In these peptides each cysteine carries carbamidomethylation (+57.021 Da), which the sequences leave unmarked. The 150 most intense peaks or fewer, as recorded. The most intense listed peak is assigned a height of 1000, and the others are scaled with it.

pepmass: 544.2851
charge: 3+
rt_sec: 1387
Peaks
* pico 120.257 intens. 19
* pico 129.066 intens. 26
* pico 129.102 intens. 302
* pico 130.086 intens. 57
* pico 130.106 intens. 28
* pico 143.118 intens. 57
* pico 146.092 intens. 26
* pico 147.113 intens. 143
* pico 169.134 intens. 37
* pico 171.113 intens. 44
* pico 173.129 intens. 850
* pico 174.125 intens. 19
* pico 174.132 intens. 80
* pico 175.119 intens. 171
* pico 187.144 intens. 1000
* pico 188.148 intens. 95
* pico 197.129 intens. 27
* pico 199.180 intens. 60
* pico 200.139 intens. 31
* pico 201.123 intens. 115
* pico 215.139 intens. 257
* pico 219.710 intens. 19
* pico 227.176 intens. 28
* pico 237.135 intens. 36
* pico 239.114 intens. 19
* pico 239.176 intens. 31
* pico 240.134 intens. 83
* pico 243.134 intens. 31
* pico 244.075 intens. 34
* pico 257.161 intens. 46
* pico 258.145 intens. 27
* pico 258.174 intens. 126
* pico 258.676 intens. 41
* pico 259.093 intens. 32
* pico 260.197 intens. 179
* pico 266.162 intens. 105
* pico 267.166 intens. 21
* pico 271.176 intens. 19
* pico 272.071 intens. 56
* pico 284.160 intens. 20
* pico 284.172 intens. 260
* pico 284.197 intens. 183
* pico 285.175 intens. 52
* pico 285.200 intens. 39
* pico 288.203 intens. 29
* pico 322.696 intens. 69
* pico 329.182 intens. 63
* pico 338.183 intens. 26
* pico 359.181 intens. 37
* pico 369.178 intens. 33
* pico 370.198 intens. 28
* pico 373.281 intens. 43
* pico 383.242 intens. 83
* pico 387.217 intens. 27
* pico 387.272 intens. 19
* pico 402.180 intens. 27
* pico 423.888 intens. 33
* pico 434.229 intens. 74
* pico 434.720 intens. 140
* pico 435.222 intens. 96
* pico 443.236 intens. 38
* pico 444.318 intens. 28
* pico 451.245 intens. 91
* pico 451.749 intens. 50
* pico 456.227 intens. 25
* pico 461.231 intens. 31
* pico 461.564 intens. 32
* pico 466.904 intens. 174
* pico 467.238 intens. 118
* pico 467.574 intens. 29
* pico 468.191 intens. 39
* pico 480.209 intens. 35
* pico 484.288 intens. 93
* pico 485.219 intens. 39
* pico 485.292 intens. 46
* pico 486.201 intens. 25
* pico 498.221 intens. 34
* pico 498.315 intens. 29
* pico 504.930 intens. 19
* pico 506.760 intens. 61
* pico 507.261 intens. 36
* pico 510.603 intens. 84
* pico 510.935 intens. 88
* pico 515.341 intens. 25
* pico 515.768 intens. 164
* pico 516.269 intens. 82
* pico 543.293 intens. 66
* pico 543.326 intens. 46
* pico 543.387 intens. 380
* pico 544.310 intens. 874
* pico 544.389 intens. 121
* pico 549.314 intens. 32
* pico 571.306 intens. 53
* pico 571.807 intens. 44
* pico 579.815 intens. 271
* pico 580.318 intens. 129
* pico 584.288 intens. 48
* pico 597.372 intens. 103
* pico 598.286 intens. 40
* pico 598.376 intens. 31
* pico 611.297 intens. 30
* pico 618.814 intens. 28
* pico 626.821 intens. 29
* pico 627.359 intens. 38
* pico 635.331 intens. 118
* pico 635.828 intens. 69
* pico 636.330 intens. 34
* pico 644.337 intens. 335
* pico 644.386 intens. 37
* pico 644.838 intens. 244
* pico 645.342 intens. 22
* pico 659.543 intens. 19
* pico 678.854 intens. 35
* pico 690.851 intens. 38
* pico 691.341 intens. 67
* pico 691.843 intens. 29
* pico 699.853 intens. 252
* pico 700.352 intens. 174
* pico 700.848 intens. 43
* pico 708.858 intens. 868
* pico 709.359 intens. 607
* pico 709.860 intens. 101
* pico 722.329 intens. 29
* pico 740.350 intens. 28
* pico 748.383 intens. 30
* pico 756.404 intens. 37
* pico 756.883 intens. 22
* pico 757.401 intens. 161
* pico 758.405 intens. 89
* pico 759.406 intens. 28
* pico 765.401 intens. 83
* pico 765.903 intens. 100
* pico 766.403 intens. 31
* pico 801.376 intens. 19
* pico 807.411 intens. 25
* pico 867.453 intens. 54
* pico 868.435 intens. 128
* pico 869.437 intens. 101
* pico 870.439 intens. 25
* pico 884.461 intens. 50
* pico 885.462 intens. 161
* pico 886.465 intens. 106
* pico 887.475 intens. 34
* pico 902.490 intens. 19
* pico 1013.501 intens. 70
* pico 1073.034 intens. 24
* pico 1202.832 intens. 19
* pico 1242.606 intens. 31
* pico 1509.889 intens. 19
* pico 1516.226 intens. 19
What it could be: {"TLEEKEQEEARLR": "firm, 99%"}
PTMs: none; Calculated monoisotopic mass: 1629.8322 Da; Error: +0.8 ppm; Intensity explained: 46%; Bond coverage: 11 of 12; Taxon: Homo sapiens; Precursor neutral mass: 1629.833 Da; Order taken from the database: A10-R11
Interpreted peaks:
* 187.144 = a2
* 708.858 = y11++
* 709.359 = y11++ iso1
* 644.337 = y10++
* 579.815 = y9++
* 215.139 = b2
* 699.853 = y11-H2O++
* 644.838 = y10++ iso1
* 700.352 = y11-H2O++ iso1
* 175.119 = y1
* 515.768 = y8++
* 580.318 = y9++ iso1
* 258.174 = y4++
* 635.331 = y10-H2O++
* 709.860 = y11++ iso2
* 765.903 = y12++ iso1
* 188.148 = a2 iso1
* 451.245 = y7++
* 510.935 = y12+++ iso1
* 510.603 = y12+++
* 765.401 = y12++
* 240.134 = int(EK-H2O)
* 516.269 = y8++ iso1
* 1013.501 = y8-NH3
* 322.696 = y5++
* 635.828 = y10-H2O++ iso1
* 506.760 = y8-H2O++
* 571.306 = y9-NH3++
* 451.749 = y7++ iso1
* 884.461 = y7-NH3
* 584.288 = b5-NH3
* 571.807 = y9-NH3++ iso1
* 700.848 = y11-H2O++ iso2
* 258.676 = y4++ iso1
* 627.359 = y5-NH3
* 644.386 = y5
* 756.404 = y6-NH3
* 507.261 = y8-H2O++ iso1
* 636.330 = y10-H2O++ iso2
* 259.093 = int(EE)
* 243.134 = int(LE)
* 766.403 = y12++ iso2
* 498.315 = y4-NH3
* 288.203 = y2
* 258.145 = int(EK)
* 387.217 = y6++
* 197.129 = b2-H2O
* 515.341 = y4
* 645.342 = y10++ iso2
* 756.883 = y12-NH3++
* 271.176 = y2-NH3

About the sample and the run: In terms of species, the sample is from Homo sapiens. Sample conditions: clinical group: histologically normal; time: fetal; material: ovary; extract: basic reversed-phase peptide fractionation; method: basic reversed-phase fractionation, LTQ Orbitrap Elite; fraction: 05. The protein sample was treated with trypsin for digestion. Fragmentation mode: HCD.